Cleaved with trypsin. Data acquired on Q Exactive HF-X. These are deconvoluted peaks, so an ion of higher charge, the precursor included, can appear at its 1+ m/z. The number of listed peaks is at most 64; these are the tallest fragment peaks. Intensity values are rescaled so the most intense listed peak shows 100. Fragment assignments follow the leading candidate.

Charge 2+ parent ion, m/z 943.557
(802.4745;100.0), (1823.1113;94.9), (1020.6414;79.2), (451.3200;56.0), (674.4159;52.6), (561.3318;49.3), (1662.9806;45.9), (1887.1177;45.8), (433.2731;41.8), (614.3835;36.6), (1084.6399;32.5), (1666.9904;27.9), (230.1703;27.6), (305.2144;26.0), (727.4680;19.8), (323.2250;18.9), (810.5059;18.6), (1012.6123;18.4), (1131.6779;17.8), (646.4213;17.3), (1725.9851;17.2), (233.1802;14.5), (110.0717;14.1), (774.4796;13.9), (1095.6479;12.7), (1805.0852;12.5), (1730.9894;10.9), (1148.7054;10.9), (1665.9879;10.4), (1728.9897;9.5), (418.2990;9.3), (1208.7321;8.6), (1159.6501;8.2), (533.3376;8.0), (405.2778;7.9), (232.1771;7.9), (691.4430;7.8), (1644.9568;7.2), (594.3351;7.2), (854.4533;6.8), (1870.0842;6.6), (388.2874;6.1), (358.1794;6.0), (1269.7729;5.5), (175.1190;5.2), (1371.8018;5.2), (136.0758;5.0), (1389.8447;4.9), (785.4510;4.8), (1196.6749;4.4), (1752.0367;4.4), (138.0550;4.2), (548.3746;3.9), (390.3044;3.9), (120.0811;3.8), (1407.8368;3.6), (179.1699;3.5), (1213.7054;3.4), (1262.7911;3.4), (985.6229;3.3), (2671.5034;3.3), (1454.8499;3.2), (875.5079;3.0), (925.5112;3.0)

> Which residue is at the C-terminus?
Residue: lysine (K).

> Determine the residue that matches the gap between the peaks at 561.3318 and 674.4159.
Measured gap 113.0841 versus residue mass 113.0841: a match to leucine or isoleucine (L/I).

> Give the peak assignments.
b4 at 802.4745 | y6-CH4SO at 1020.6414 | y1 at 451.3200 | b3 at 674.4159 | b2 at 561.3318 | b1 at 433.2731 | y2 at 614.3835 | y6 at 1084.6399 | cleaved tag at 305.2144 | y3 at 727.4680 | y4-CH4SO at 810.5059 | b6 at 1012.6123 | a3 at 646.4213 | a4 at 774.4796 | b7-CH4SO at 1095.6479 | y7-CH4SO at 1148.7054 | b8-CH4SO at 1208.7321 | b7 at 1159.6501 | a2 at 533.3376 | a1 at 405.2778 | int(PLM[Oxidation]) at 358.1794 | b9-CH4SO at 1371.8018 | Y immonium at 136.0758 | y9-CH4SO at 1389.8447 | b4-NH3 at 785.4510

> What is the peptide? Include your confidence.
[TMTpro]-QQIQPLM[Oxidation]IYK[TMTpro]
Certainty: very strong
Competing matches: nothing close

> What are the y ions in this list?
y1, y2, y3 and y6.